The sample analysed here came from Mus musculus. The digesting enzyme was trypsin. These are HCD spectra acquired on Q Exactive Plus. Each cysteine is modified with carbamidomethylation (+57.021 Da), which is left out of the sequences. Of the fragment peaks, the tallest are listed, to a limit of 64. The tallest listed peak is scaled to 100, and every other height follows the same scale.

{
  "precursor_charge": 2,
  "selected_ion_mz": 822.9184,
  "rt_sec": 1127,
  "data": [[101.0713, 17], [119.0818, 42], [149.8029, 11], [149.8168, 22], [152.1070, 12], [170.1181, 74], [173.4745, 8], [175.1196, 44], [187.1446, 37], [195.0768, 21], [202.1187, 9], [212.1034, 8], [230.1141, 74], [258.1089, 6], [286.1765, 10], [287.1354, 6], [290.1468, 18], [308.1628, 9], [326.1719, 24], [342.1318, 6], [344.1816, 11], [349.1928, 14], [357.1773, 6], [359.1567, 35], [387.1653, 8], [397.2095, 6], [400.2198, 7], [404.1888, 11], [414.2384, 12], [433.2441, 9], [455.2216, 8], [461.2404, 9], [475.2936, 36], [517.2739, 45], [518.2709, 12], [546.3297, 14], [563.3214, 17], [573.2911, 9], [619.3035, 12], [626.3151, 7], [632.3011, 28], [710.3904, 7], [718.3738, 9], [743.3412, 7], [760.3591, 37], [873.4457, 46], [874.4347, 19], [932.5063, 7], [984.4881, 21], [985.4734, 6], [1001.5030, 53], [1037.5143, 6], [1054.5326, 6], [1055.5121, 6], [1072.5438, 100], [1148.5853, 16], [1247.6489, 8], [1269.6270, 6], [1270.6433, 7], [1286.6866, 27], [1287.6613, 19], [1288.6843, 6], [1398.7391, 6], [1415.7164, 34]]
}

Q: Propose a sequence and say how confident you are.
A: TQEK[+86.0368]AQLQDLNDR
Assignment confidence: 90%

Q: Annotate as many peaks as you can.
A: 1072.5438: y9, 230.1141: b2, 1001.5030: y8, 873.4457: y7, 517.2739: y4, 175.1196: y1, 760.3591: y6, 359.1567: b3, 1415.7164: y11, 632.3011: y5, 326.1719: int(EK[+86.0368]-H2O), 290.1468: y2, 101.0713: imm Q, 414.2384: int(K[+86.0368]AQ), 344.1816: int(EK[+86.0368]), 404.1888: y3, 286.1765: int(K[+86.0368]A), 573.2911: b4, 202.1187: a2, 212.1034: b2-H2O, 387.1653: y3-NH3, 743.3412: y6-NH3, 626.3151: b5-H2O, 1055.5121: y9-NH3, 357.1773: int(LQD), 1054.5326: y9-H2O, 258.1089: int(QE), 342.1318: b3-NH3

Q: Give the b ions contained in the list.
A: b2, b3 and b4.

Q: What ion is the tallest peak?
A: mz=1072.5438; ion=y9; description=the last 9 residues (AQLQDLNDR), charge 1+